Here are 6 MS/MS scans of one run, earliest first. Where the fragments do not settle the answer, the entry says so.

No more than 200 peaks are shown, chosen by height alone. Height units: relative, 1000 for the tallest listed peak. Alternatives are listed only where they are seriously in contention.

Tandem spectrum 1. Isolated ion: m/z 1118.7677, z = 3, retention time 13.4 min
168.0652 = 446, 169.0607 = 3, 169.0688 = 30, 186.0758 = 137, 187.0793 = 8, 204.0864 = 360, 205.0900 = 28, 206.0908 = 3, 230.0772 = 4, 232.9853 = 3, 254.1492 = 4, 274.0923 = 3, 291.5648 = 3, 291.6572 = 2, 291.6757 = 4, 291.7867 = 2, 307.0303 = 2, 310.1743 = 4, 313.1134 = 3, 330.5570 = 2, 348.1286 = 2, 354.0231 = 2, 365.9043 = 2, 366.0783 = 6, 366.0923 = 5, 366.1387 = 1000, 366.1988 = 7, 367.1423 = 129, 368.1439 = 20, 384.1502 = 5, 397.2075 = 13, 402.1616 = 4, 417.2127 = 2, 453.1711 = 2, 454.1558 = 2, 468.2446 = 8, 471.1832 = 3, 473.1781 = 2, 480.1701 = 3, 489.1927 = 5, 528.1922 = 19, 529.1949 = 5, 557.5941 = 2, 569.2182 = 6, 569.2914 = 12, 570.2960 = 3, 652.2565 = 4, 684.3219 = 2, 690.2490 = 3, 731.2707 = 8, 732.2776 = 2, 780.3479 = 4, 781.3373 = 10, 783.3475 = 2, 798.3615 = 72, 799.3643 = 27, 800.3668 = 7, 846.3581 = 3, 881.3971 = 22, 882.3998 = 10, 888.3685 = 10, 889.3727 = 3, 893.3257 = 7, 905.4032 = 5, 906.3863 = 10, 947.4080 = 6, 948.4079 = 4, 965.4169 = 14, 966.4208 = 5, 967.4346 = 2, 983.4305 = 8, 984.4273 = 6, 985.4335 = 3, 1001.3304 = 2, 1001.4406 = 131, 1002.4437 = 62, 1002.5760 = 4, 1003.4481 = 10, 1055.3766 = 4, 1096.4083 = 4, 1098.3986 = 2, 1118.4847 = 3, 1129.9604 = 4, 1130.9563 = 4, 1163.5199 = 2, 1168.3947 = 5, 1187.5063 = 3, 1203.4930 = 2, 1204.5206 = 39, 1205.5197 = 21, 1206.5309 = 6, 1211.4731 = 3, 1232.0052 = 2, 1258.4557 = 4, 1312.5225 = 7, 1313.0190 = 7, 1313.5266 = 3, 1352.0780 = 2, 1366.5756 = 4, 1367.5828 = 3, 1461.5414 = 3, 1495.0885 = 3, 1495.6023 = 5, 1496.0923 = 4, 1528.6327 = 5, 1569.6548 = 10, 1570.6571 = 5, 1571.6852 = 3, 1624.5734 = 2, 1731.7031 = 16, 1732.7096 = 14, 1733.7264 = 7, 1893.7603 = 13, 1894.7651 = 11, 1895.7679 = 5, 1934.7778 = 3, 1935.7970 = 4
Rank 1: N(+2555.93)DTASYK, 90%
Precursor mass error: +0.1 ppm
Peak annotations:
397.2075  y3 +SYK
569.2914  y5 +TA
168.0652  HexNAc-2H2O
186.0758  HexNAc-H2O
204.0864  HexNAc
366.1387  HexHexNAc
528.1922  Hex2HexNAc
798.3615  Y0
1001.4406  Y1
1204.5206  Y2
169.0688  HexNAc-2H2O 13C
187.0793  HexNAc-H2O 13C
205.0900  HexNAc 13C
206.0908  HexNAc 13C2
367.1423  HexHexNAc 13C
368.1439  HexHexNAc 13C2
529.1949  Hex2HexNAc 13C
570.2960  y5 13C
799.3643  Y0 13C
800.3668  Y0 13C2
1002.4437  Y1 13C
1003.4481  Y1 13C2
1205.5197  Y2 13C
1206.5309  Y2 13C2

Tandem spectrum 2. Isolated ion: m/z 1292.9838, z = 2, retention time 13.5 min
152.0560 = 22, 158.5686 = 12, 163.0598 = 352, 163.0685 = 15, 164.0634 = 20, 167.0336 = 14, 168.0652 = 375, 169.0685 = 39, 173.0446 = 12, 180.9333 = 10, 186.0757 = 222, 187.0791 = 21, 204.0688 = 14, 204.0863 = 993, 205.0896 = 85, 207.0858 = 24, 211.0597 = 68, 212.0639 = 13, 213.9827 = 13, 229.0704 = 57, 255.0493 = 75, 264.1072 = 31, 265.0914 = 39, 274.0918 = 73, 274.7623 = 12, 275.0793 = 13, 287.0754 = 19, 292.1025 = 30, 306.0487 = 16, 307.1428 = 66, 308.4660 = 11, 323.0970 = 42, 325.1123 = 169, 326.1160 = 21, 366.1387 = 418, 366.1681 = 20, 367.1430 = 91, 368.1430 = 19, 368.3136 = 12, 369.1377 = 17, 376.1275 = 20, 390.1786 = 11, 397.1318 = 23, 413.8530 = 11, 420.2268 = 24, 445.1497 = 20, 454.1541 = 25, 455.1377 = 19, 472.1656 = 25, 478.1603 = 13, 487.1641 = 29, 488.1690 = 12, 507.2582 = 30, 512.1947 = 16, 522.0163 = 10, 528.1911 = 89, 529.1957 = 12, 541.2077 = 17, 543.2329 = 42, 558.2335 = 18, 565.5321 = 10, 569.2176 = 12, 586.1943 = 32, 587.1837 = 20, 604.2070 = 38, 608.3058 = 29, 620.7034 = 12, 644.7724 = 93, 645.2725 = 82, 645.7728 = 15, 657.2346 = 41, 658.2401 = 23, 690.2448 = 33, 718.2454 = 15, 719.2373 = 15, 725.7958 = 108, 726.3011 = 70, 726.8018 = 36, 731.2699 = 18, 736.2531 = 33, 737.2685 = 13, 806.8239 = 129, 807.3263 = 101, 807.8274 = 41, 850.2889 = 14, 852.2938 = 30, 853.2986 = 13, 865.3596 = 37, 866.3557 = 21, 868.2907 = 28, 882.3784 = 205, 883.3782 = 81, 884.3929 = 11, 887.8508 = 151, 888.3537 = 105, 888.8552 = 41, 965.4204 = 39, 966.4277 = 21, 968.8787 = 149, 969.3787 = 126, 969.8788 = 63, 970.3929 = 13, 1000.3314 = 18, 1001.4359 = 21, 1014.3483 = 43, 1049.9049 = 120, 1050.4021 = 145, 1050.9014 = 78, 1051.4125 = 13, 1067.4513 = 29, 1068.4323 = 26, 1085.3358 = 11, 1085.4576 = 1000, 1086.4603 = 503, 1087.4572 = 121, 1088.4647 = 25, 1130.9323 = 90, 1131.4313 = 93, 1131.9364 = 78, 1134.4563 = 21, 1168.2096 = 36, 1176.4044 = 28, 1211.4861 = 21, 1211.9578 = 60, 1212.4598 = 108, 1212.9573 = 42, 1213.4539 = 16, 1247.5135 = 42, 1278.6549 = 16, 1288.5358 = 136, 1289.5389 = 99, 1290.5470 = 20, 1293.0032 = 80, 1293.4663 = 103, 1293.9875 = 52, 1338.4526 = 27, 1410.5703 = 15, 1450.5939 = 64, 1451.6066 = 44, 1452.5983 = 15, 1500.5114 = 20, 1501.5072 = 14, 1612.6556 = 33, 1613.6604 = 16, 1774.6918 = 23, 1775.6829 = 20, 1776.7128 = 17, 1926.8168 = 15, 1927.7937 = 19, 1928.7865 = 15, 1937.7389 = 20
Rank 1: C(+57.02)NTSLC(+57.02)K carrying about 1703 Da of N-glycan of unsettled composition, 90%
Peak annotations:
307.1428  y2 +C(+57.02)K
420.2268  y3 +L
507.2582  y4 +S
608.3058  y5 +T
275.0793  b2 +C(+57.02)N
376.1275  b3 +T
445.1497  b4-H2O
558.2335  b5-H2O
168.0652  HexNAc-2H2O
186.0757  HexNAc-H2O
204.0863  HexNAc
366.1387  HexHexNAc
528.1911  Hex2HexNAc
543.2329  Y1^2+
644.7724  Y2^2+
725.7958  Y3^2+
806.8239  Y4^2+
882.3784  Y0
887.8508  Y5^2+
1085.4576  Y1
1288.5358  Y2
1450.5939  Y3
1612.6556  Y4
1774.6918  Y5
169.0685  HexNAc-2H2O 13C
187.0791  HexNAc-H2O 13C
205.0896  HexNAc 13C
367.1430  HexHexNAc 13C
368.1430  HexHexNAc 13C2
529.1957  Hex2HexNAc 13C
645.2725  Y2^2+ 13C
645.7728  Y2^2+ 13C2
726.3011  Y3^2+ 13C
726.8018  Y3^2+ 13C2
807.3263  Y4^2+ 13C
807.8274  Y4^2+ 13C2
883.3782  Y0 13C
888.3537  Y5^2+ 13C
888.8552  Y5^2+ 13C2
1086.4603  Y1 13C
1087.4572  Y1 13C2
1088.4647  Y1 13C3
1289.5389  Y2 13C
1290.5470  Y2 13C2
1451.6066  Y3 13C
1452.5983  Y3 13C2
1613.6604  Y4 13C
1775.6829  Y5 13C

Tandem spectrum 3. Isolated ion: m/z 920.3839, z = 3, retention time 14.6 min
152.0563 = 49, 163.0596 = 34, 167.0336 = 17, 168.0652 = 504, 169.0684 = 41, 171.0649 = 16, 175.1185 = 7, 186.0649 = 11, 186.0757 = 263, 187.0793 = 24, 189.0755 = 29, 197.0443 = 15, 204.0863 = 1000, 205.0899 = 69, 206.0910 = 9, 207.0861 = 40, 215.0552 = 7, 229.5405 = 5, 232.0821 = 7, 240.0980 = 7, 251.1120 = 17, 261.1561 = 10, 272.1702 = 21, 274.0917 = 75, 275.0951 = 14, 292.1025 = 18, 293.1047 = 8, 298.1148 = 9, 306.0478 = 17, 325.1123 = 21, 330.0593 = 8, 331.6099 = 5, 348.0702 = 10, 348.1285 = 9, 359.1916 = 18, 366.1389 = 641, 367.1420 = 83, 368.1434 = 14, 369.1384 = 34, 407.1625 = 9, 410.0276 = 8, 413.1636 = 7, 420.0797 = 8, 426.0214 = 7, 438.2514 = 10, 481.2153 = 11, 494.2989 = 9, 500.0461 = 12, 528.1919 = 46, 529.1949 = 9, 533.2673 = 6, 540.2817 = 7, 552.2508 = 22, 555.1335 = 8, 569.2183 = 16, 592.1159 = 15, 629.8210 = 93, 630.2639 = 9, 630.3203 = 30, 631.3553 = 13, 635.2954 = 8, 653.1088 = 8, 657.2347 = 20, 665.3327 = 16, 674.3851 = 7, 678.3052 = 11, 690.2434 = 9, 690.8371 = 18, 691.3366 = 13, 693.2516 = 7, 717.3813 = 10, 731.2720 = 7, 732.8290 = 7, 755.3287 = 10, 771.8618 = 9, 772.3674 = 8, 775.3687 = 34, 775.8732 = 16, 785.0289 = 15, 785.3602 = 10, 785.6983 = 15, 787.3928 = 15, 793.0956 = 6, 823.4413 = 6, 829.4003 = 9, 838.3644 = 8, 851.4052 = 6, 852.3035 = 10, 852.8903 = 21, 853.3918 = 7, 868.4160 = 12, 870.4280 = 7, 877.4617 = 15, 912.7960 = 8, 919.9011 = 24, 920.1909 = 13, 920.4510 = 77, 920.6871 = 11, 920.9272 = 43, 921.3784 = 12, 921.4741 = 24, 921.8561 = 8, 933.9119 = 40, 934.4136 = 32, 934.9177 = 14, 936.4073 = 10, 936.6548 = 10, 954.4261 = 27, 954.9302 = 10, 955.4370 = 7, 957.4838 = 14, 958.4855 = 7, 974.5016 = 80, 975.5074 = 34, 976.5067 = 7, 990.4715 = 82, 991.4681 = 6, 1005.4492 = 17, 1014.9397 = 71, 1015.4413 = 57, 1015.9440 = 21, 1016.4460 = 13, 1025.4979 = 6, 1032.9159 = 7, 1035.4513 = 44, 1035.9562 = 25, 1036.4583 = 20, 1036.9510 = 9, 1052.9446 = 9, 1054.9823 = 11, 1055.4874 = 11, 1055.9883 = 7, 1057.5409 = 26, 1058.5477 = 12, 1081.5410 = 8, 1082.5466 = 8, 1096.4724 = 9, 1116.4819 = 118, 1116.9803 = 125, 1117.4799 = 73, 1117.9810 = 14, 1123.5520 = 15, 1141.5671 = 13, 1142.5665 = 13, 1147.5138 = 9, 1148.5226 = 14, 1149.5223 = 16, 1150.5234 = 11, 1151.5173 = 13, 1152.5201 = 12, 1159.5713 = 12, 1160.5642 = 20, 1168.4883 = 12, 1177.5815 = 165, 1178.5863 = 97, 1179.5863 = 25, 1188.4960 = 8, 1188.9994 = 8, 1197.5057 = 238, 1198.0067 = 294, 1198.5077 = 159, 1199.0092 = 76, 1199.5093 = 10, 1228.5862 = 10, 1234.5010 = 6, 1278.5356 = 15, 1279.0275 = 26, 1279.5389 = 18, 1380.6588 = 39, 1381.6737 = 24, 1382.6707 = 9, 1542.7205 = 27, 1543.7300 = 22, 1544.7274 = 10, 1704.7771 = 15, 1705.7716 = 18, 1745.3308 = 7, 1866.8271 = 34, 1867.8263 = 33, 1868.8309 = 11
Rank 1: NQTHAIYK, glycosylated (about 1785 Da of glycan, composition uncertain), 90%
Peak annotations:
631.3553  y5
481.2153  b4
552.2508  b5 +A
665.3327  b6 +I
168.0652  HexNAc-2H2O
186.0757  HexNAc-H2O
204.0863  HexNAc
366.1389  HexHexNAc
528.1919  Hex2HexNAc
690.8371  Y2^2+
852.8903  Y4^2+
933.9119  Y5^2+
974.5016  Y0
1177.5815  Y1
1380.6588  Y2
1542.7205  Y3
1704.7771  Y4
1866.8271  Y5
169.0684  HexNAc-2H2O 13C
187.0793  HexNAc-H2O 13C
205.0899  HexNAc 13C
206.0910  HexNAc 13C2
367.1420  HexHexNAc 13C
368.1434  HexHexNAc 13C2
529.1949  Hex2HexNAc 13C
691.3366  Y2^2+ 13C
853.3918  Y4^2+ 13C
934.4136  Y5^2+ 13C
934.9177  Y5^2+ 13C2
975.5074  Y0 13C
976.5067  Y0 13C2
1178.5863  Y1 13C
1179.5863  Y1 13C2
1381.6737  Y2 13C
1382.6707  Y2 13C2
1543.7300  Y3 13C
1544.7274  Y3 13C2
1705.7716  Y4 13C
1867.8263  Y5 13C
1868.8309  Y5 13C2

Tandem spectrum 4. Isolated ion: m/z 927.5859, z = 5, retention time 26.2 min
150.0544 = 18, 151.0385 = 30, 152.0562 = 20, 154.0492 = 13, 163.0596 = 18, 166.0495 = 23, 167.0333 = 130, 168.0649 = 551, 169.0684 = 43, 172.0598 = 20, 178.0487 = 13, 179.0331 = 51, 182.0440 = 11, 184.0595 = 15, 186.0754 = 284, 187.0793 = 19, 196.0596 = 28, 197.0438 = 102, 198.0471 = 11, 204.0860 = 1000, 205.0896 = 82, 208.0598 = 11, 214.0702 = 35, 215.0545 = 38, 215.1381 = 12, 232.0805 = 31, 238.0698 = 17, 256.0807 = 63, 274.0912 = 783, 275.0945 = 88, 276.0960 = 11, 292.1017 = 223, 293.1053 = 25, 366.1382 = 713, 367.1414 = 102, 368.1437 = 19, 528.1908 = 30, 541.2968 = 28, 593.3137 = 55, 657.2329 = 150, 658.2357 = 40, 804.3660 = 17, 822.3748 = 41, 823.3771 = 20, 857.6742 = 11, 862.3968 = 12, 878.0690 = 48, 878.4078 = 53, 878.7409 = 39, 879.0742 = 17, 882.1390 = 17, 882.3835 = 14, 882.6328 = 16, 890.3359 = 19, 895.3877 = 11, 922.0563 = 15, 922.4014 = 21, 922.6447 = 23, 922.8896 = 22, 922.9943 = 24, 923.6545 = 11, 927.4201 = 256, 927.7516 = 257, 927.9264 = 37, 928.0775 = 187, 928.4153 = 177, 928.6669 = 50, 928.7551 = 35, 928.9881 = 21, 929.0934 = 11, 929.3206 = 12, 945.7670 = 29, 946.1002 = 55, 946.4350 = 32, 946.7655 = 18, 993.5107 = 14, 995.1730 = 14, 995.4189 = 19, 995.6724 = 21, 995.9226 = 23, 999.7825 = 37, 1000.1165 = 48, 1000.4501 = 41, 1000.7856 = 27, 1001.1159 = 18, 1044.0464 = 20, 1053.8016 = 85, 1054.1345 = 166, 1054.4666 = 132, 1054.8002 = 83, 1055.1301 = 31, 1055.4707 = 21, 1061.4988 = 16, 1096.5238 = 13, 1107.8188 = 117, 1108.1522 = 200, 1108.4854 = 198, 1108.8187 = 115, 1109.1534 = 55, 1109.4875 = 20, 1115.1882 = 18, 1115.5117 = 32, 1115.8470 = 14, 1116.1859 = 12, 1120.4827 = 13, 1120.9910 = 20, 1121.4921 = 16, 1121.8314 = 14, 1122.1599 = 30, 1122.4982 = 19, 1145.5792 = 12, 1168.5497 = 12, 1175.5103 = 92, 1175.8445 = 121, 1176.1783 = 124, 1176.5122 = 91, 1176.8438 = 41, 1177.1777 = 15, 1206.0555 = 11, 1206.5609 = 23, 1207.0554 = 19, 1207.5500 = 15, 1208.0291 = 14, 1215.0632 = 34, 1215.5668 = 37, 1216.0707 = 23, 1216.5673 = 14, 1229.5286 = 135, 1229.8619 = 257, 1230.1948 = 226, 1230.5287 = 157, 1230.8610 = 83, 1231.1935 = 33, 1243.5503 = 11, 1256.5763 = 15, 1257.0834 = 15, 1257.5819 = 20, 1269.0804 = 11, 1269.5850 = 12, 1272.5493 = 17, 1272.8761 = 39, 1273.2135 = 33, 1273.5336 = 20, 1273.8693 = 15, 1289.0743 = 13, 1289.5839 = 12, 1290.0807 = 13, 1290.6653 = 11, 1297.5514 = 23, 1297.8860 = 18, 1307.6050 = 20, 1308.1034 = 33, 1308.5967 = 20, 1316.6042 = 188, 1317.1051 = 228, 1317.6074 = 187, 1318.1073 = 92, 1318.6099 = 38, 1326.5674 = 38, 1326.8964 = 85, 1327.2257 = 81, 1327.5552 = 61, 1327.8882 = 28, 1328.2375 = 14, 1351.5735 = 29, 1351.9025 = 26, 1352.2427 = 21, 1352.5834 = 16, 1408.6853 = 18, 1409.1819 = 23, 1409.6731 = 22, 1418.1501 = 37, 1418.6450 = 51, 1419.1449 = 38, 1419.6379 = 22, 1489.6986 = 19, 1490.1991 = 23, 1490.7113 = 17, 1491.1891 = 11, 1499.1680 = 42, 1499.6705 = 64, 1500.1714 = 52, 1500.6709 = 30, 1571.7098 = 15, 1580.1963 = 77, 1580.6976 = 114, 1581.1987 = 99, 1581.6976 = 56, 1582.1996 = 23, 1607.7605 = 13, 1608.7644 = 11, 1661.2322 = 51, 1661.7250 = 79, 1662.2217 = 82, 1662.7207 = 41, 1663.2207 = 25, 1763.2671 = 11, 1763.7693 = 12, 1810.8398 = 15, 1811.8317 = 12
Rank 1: no peptide assigned

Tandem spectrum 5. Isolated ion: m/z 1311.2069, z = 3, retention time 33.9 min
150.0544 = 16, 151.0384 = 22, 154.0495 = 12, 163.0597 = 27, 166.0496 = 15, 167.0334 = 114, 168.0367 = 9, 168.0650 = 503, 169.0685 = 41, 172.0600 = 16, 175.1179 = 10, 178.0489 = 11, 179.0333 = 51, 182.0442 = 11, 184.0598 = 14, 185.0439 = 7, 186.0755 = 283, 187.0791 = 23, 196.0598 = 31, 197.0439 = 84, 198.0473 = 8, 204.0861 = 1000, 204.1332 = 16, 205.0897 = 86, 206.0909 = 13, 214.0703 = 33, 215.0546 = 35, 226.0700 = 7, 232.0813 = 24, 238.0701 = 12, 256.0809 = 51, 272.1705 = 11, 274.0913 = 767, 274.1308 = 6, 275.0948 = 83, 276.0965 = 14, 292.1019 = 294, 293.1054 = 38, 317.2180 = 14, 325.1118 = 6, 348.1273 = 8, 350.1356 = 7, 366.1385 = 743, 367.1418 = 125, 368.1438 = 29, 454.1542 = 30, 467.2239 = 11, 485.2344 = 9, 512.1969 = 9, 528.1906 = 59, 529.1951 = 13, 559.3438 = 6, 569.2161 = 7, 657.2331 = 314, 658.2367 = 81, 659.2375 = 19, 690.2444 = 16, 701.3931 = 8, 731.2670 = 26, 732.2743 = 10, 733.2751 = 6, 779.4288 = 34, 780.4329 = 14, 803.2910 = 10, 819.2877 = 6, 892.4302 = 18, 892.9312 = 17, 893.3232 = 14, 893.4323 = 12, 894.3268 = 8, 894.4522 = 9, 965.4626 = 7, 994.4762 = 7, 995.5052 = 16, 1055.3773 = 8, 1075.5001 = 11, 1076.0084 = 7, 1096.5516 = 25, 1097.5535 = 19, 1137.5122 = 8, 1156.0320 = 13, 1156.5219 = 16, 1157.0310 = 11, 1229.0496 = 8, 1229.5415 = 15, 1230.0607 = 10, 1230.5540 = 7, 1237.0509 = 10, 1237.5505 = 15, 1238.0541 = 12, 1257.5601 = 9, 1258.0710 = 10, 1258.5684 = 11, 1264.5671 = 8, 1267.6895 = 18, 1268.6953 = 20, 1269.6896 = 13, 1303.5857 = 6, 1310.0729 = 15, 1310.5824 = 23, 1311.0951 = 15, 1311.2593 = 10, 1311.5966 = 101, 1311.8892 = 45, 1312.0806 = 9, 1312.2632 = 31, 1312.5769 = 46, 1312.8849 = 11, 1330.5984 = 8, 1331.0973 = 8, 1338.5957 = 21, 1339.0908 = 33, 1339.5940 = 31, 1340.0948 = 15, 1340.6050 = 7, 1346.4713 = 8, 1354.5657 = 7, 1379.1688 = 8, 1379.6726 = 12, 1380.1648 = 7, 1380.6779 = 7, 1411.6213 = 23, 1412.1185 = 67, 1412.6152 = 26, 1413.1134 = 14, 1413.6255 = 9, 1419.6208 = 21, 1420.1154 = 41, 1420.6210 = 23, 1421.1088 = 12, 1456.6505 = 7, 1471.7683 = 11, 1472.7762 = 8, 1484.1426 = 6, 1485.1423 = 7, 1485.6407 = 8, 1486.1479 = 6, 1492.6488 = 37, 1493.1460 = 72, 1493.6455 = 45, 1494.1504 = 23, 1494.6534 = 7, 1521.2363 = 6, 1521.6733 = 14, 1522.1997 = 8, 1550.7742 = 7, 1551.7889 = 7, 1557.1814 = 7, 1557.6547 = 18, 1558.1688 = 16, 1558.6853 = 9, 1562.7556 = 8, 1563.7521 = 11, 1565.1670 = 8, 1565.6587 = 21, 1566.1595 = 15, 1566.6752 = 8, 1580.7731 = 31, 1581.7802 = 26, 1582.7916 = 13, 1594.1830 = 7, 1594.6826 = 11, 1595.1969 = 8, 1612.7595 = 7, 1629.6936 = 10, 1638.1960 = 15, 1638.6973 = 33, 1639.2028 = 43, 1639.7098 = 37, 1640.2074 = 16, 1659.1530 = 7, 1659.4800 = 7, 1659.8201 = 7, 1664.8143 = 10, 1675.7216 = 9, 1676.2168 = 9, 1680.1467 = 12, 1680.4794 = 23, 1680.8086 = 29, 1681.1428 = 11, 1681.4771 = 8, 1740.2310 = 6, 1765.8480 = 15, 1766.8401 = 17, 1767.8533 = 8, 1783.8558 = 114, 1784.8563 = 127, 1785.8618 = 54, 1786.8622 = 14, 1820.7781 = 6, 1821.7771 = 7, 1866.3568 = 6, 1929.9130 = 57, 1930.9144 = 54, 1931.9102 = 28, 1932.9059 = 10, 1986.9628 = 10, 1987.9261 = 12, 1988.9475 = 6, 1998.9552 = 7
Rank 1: EAGN(+2350.83)ITTDGYEILGK, 90%
Precursor mass error: -1.1 ppm
Peak annotations:
204.1332  y2 +GK
317.2180  y3 +L
779.4288  y7
995.5052  y9 +TD
1096.5516  y10 +T
467.2239  b5-H2O
168.0650  HexNAc-2H2O
186.0755  HexNAc-H2O
204.0861  HexNAc
274.0913  NeuAc-H2O
292.1019  NeuAc
366.1385  HexHexNAc
528.1906  Hex2HexNAc
657.2331  HexHexNAcNeuAc
892.4302  Y1^2+
1156.0320  Y4^2+
1580.7731  Y0
1783.8558  Y1
1929.9130  Y1+Fuc
350.1356  internal GYE
169.0685  HexNAc-2H2O 13C
187.0791  HexNAc-H2O 13C
205.0897  HexNAc 13C
206.0909  HexNAc 13C2
275.0948  NeuAc-H2O 13C
276.0965  NeuAc-H2O 13C2
293.1054  NeuAc 13C
367.1418  HexHexNAc 13C
368.1438  HexHexNAc 13C2
529.1951  Hex2HexNAc 13C
658.2367  HexHexNAcNeuAc 13C
659.2375  HexHexNAcNeuAc 13C2
780.4329  y7 13C
892.9312  Y1^2+ 13C
893.4323  Y1^2+ 13C2
1097.5535  y10 13C
1581.7802  Y0 13C
1582.7916  Y0 13C2
1784.8563  Y1 13C
1785.8618  Y1 13C2
1786.8622  Y1 13C3
1930.9144  Y1+Fuc 13C
1931.9102  Y1+Fuc 13C2
1932.9059  Y1+Fuc 13C3

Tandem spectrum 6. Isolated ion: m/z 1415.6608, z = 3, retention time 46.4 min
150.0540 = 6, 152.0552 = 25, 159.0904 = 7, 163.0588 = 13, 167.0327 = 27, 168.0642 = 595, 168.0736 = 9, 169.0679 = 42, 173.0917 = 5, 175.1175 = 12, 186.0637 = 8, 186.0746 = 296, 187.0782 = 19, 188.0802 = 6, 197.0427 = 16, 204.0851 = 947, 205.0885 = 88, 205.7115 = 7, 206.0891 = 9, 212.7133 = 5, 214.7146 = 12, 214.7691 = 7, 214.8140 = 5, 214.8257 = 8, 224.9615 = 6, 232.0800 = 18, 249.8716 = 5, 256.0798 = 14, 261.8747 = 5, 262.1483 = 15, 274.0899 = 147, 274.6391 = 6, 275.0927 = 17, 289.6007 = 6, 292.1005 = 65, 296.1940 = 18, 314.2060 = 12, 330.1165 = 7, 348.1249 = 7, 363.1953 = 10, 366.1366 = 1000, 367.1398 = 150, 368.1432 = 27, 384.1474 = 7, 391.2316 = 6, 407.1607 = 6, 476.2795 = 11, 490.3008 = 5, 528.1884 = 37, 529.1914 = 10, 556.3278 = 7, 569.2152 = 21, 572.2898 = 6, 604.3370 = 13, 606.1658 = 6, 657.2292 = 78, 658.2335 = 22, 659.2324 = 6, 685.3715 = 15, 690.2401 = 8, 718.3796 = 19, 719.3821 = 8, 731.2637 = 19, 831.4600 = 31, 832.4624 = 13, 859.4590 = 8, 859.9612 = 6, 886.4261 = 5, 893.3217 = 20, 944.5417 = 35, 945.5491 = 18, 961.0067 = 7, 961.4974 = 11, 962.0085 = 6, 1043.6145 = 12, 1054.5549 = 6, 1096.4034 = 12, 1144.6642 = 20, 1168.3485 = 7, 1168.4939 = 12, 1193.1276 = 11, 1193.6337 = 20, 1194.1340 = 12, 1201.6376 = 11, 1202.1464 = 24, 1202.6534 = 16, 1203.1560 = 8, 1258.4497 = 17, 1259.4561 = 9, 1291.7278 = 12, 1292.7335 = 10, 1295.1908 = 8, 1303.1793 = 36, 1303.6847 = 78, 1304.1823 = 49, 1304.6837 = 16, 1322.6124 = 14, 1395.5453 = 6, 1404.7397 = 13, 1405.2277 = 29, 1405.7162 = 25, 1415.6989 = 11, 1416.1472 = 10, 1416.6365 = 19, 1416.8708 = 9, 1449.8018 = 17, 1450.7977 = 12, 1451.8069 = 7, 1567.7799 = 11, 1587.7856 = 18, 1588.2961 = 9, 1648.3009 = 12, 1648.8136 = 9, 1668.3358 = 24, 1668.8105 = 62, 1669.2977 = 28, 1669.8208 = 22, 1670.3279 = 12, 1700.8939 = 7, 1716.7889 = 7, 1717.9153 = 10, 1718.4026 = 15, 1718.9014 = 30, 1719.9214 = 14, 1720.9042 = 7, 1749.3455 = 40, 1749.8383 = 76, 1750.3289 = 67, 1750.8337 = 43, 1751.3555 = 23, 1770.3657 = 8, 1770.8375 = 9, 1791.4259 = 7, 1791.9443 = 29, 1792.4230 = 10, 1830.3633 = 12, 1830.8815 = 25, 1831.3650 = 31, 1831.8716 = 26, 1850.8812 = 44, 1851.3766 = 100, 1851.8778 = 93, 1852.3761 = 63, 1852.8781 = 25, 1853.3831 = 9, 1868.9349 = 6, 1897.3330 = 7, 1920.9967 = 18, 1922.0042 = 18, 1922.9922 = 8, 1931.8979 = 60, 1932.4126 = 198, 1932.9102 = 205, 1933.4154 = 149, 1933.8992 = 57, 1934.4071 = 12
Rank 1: LSLLEEPGNGTFTVILNQLTSR carrying about 1841 Da of N-glycan of unsettled composition, taking the precursor as the M+2 isotope peak, 90%
Peak annotations:
175.1175  y1 +R
262.1483  y2 +S
363.1953  y3 +T
476.2795  y4 +L
604.3370  y5 +Q
718.3796  y6 +N
831.4600  y7 +L
944.5417  y8 +I
1043.6145  y9 +V
1144.6642  y10 +T
1291.7278  y11 +F
1449.8018  y13 +GT
1717.9153  y16 +PGN
314.2060  b3 +LSL
685.3715  b6 +LEE
296.1940  b3-H2O
168.0642  HexNAc-2H2O
186.0746  HexNAc-H2O
204.0851  HexNAc
274.0899  NeuAc-H2O
292.1005  NeuAc
366.1366  HexHexNAc
528.1884  Hex2HexNAc
657.2292  HexHexNAcNeuAc
1201.6376  Y0^2+
1303.1793  Y1^2+
169.0679  HexNAc-2H2O 13C
187.0782  HexNAc-H2O 13C
188.0802  HexNAc-H2O 13C2
205.0885  HexNAc 13C
275.0927  NeuAc-H2O 13C
367.1398  HexHexNAc 13C
368.1432  HexHexNAc 13C2
529.1914  Hex2HexNAc 13C
658.2335  HexHexNAcNeuAc 13C
659.2324  HexHexNAcNeuAc 13C2
719.3821  y6 13C
832.4624  y7 13C
945.5491  y8 13C
1202.1464  Y0^2+ 13C
1202.6534  Y0^2+ 13C2
1203.1560  Y0^2+ 13C3
1292.7335  y11 13C
1303.6847  Y1^2+ 13C
1304.1823  Y1^2+ 13C2
1304.6837  Y1^2+ 13C3
1450.7977  y13 13C
1451.8069  y13 13C2

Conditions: For digestion, trypsin was used. How were the ions fragmented? By HCD.